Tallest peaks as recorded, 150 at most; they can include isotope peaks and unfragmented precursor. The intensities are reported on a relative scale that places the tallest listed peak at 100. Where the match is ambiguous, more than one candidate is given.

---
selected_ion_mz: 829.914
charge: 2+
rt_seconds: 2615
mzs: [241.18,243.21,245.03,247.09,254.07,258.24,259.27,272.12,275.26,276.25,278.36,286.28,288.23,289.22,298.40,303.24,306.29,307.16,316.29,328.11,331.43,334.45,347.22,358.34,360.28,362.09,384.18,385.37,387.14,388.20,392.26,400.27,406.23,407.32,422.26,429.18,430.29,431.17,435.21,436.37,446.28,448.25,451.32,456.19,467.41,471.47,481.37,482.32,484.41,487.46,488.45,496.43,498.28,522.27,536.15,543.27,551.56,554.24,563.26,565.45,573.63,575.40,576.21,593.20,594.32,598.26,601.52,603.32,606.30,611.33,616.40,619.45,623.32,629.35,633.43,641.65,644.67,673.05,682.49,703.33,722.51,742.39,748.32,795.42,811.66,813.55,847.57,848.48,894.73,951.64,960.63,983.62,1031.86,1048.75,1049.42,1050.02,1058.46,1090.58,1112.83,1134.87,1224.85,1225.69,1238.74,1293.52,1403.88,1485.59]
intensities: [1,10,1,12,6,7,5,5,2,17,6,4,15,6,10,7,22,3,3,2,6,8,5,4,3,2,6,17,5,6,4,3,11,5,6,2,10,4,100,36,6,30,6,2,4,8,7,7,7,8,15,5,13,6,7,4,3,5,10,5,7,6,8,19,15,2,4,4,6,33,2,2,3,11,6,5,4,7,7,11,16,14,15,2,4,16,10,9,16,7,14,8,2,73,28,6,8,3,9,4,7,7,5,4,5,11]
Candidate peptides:
1) GFTAAYPTQSSIPYR (confidence 0.99)
Matched intensity: 37%; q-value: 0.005; Protein: O(6)-methylguanine-induced apoptosis 2 (Stpg1, Q9D2F5); Residues: 30-44; Species: Mus musculus; Precursor neutral mass: 1657.813 Da; Order taken from the database: G1-T3, T8-Q9, S10-I12, P13-R15
Peak labels: 278.36 a3, 288.23 b3-H2O, 306.29 b3, 430.29 b5-H2O, 431.17 b5-H2O 13C, 435.21 y3, 436.37 y3 13C, 448.25 b5, 593.20 b6-H2O, 611.33 b6, 722.51 y6, 951.64 y8, 1048.75 y9, 1224.85 b12

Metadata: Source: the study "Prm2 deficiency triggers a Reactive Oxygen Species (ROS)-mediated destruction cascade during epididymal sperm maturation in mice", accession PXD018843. The sample was obtained from Mus musculus. Cleavage enzyme: trypsin. Instrument and fragmentation method: LTQ Orbitrap Elite, CID. The fragment scans are low resolution (about ±0.5 m/z).